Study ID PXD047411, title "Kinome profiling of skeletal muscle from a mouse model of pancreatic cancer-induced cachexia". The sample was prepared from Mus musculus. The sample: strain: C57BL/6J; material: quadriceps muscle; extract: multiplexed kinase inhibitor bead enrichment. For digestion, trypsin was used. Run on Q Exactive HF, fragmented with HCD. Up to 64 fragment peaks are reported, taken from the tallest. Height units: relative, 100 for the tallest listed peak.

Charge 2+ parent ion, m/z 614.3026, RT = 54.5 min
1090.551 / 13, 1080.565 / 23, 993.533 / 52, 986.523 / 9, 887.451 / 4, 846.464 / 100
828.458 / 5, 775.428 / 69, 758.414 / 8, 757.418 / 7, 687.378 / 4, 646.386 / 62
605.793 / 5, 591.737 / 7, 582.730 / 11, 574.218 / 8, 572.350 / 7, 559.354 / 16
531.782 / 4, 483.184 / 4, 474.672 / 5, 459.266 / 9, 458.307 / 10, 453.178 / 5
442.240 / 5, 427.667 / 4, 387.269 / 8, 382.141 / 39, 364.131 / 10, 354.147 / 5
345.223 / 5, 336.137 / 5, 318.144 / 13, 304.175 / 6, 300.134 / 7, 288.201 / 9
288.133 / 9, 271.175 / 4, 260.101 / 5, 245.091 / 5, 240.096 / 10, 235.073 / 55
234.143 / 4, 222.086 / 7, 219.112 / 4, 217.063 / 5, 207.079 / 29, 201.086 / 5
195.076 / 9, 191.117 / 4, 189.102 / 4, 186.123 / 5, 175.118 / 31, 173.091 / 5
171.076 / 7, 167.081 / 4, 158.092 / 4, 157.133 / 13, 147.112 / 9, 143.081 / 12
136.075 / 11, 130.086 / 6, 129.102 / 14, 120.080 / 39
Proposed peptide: M[+15.9949]SFAESTAVLR (high)
Mods: oxidation on M1
Mass error: -4.8 ppm
Bond coverage: 10 of 10
From protein: Titin (Ttn, A2ASS6)
Residues: 5236-5246
Neutral mass: 1226.591 Da
What each peak is: 175.118 -> y1 | 288.201 -> y2 | 387.269 -> y3 | 458.307 -> y4 | 559.354 -> y5 | 646.386 -> y6 | 775.428 -> y7 | 846.464 -> y8 | 993.533 -> y9 | 1080.565 -> y10 | 235.073 -> b2 | 382.141 -> b3 | 453.178 -> b4 | 158.092 -> y1-17 | 271.175 -> y2-17 | 757.418 -> y7-18 | 828.458 -> y8-18 | 531.782 -> y10-18^2 | 171.076 -> b2-64 | 217.063 -> b2-18 | 318.144 -> b3-64 | 364.131 -> b3-18 | 207.079 -> a2 | 354.147 -> a3 | 605.793 -> precursor-17^2 | 173.091 -> internal-TA | 191.117 -> internal-FA-28 | 201.086 -> internal-AE | 219.112 -> internal-FA | 120.080 -> imm F